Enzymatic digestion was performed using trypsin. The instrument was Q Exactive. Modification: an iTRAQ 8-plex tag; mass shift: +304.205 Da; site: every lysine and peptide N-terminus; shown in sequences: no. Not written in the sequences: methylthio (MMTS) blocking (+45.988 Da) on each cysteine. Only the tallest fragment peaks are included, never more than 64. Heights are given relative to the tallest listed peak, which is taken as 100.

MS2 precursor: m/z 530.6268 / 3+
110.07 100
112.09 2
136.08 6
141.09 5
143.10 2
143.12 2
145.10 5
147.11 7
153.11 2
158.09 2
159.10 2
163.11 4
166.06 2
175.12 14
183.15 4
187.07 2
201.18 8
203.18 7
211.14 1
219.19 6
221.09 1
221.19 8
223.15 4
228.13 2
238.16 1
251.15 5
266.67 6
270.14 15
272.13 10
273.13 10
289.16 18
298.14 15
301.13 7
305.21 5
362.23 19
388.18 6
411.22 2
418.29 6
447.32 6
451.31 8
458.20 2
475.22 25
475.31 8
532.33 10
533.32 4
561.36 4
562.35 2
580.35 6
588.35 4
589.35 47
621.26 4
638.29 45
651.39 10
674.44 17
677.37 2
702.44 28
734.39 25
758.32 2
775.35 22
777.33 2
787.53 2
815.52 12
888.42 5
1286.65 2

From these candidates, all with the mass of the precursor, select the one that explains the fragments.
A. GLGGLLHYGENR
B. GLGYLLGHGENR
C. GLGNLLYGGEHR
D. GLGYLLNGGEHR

A, which is GLGGLLHYGENR. Matched b and y ions by option: 13 for A, 6 for B, 4 for C and 4 for D.

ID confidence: 99%
Interpreted peaks: 110.07 [imm H], 112.09 [imm R-NH3], 136.08 [imm Y], 158.09 [y1-NH3], 175.12 [y1], 187.07 [int GE], 221.09 [int YG], 223.15 [int LH-CO], 228.13 [int LGG], 251.15 [int LH], 272.13 [y2-NH3], 273.13 [int HY-CO], 289.16 [y2], 301.13 [int HY], 362.23 [b1], 388.18 [y6 2+], 447.32 [a2], 458.20 [y4-NH3], 475.22 [y4], 475.31 [b2], 532.33 [b3], 589.35 [b4], 621.26 [y5-NH3], 638.29 [y5], 674.44 [a5], 702.44 [b5], 758.32 [y6-NH3], 775.35 [y6], 787.53 [a6], 815.52 [b6], 888.42 [y7]